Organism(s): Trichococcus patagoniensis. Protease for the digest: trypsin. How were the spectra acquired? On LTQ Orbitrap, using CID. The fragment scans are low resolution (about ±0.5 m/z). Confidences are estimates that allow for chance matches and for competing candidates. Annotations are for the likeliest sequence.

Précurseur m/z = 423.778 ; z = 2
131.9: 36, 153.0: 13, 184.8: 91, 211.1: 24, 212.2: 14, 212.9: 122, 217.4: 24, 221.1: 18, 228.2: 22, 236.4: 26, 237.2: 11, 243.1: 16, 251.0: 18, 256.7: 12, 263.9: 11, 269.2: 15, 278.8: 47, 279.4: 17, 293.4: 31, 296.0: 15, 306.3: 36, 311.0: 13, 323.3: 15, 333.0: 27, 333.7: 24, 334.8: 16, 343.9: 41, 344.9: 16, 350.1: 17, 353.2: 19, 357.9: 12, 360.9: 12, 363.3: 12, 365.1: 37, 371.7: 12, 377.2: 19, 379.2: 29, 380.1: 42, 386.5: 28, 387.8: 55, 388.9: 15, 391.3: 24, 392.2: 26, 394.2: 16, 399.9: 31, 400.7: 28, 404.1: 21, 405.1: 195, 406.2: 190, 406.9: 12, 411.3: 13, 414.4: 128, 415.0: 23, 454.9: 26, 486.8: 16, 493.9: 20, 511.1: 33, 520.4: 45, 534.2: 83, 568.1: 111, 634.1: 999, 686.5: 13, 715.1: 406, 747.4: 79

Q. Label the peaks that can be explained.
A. 634.1 [y5], 715.1 [b6], 414.4 [parent-H2O^2], 212.9 [b2], 568.1 [b5], 184.8 [a2], 747.4 [y6], 278.8 [y2], 131.9 [y1], 392.2 [y3], 454.9 [b4]

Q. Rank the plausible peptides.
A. VINKIFL
Confidence in the match: 0.98
Lower-ranked matches: none

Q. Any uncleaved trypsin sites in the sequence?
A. 1 altogether: after K4.